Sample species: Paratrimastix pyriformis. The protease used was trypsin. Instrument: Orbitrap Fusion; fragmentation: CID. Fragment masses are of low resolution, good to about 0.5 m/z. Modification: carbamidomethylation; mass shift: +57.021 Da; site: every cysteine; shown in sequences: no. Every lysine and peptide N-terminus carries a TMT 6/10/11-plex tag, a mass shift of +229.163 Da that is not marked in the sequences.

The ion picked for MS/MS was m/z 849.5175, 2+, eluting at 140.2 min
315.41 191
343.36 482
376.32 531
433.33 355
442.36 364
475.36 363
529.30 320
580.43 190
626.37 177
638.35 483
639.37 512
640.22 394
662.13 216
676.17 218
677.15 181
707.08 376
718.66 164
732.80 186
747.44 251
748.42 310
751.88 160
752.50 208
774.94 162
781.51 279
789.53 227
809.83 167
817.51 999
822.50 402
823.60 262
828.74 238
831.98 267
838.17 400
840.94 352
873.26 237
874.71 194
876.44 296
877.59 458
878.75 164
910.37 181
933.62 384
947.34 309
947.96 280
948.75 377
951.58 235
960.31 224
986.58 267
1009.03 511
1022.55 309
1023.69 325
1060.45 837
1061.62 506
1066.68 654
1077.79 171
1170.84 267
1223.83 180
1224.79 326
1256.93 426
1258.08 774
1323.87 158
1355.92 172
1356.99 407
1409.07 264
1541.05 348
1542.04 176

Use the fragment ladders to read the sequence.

For the precursor at m/z 849.5175 in charge state 2+, the neutral mass is 1697.020 Da.

The y ions, taken from the C-terminus, build up from water plus a proton (19.018):
y1 376.32: +357.30 = K(+229.16)
y2 475.36: +99.04 = V
y3 638.35: +162.99 = Y
y5 822.50: +184.15 = a gap that fits A + L/I, or P + S (order open)
y6 951.58: +129.08 = E
y7 1022.55: +70.97 = A
y9 1256.93: +234.38 = a gap that fits A + Y, or F + S, or H + P, or M(+15.99) + S (order open)
y10 1355.92: +98.99 = V
Whole peptide (MH+) minus the last y ion: 342.11 = L/I with the terminal +229.16

Take a proton (1.007) as the start and read the b series from the N-terminus:
b1 343.36: +342.35 = L/I with the terminal +229.16
b2 442.36: +99.00 = V
b3 529.30: +86.94 = S
b5 747.44: +218.14 = a gap that fits A + F, or A + M(+15.99), or M + S (order open)
b6 876.44: +129.00 = E
b? 1223.83: +347.39 = a gap that this step does not resolve
From the last b ion up to MH+ less water: 456.19 = a gap that fits K(+229.16) + V (order open)

b 529.30 plus y 1022.55 differs from the neutral mass plus two protons by 147.19 = F

Together the steps give LVSFAE<184.15>YVK, with each open stretch written as its mass. L is written for L/I.

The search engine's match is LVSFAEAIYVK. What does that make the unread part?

Gap 184.15 -> AI (184.121)
The whole peptide comes to 1697.017 Da, against 1697.020 measured.

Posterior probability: 99%
What each peak is: [(315.41, "a1"), (343.36, "b1"), (376.32, "y1"), (442.36, "b2"), (475.36, "y2"), (529.30, "b3"), (638.35, "y3"), (747.44, "b5"), (822.50, "y5"), (823.60, "y5 iso1"), (840.94, "prec-18(2+)"), (876.44, "b6"), (951.58, "y6"), (1022.55, "y7"), (1223.83, "b9"), (1256.93, "y9"), (1355.92, "y10")]